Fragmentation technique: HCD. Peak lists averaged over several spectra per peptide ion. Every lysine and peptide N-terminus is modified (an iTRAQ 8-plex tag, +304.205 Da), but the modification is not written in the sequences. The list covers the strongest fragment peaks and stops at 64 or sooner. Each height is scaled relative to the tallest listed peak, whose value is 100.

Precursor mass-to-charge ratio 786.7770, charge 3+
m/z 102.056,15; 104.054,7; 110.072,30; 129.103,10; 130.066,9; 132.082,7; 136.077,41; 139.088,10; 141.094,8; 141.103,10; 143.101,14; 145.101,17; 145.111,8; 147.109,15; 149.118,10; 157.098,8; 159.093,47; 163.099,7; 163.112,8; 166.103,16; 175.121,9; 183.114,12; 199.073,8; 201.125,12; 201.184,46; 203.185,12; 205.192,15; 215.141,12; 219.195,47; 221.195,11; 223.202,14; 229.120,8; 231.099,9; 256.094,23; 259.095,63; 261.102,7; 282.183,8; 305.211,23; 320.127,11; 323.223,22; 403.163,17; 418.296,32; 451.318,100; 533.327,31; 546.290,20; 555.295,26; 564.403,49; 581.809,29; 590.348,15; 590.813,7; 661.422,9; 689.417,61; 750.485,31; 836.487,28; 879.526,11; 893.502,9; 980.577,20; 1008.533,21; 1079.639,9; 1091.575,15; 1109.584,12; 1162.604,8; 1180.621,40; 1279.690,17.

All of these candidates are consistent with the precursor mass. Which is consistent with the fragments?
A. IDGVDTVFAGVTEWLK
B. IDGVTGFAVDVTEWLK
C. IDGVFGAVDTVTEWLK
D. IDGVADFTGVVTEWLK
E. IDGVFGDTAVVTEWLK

IDGVFGDTAVVTEWLK, labeled E. Matching b and y ions: 11 for A, 11 for B, 13 for C, 12 for D and 16 for E.

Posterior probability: 99%
Identified fragments:
451.318,y(1)
689.417,b(4)
564.403,y(2)
159.093,imm W
1180.621,b(9)
418.296,b(1)
533.327,b(2)
750.485,y(3)
836.487,b(5)
305.211,tag ion
1008.533,b(7)
980.577,y(5)
1279.690,b(10)
1091.575,b(8)-H2O
590.348,b(3)
102.056,imm E
183.114,int. VT-H2O
201.125,int. VT
1109.584,b(8)
320.127,int. FGD
879.526,y(4)
129.103,int. GV-CO
1079.639,y(6)
231.099,int. TE
893.502,b(6)
661.422,a(4)
1162.604,b(9)-H2O
157.098,int. GV